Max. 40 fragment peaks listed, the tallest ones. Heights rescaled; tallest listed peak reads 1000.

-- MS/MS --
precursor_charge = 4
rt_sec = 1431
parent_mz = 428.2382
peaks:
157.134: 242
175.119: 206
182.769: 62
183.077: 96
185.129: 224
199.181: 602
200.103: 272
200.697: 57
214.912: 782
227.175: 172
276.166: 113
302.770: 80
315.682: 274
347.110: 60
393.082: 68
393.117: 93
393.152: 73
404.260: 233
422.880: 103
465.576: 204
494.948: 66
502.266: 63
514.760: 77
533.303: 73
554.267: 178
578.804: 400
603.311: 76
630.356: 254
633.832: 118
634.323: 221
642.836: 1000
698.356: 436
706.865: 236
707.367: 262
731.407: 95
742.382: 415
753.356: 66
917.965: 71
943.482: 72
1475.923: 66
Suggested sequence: ILAQQGRPDTPETRK
Estimated confidence: almost certain, 99%
Other contenders: none close
Calculated mass: 1708.9220 Da | Precursor error: +1.0 ppm | Precursor neutral mass: 1708.924 Da
Assignments:
  157.134 int LA-CO
  185.129 int LA
  199.181 a2
  200.103 int AQ
  227.175 b2
  315.682 y5^2
  404.260 y3
  533.303 y4
  578.804 y10^2
  630.356 y5
  633.832 y11-H2O^2
  634.323 y11-NH3^2
  642.836 y11^2
  698.356 y12-NH3^2
  706.865 y12^2
  707.367 y12^2 iso1
  731.407 y6
  742.382 y13^2
  943.482 y8

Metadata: Enzyme used for proteolysis: trypsin. Instrument = Q Exactive.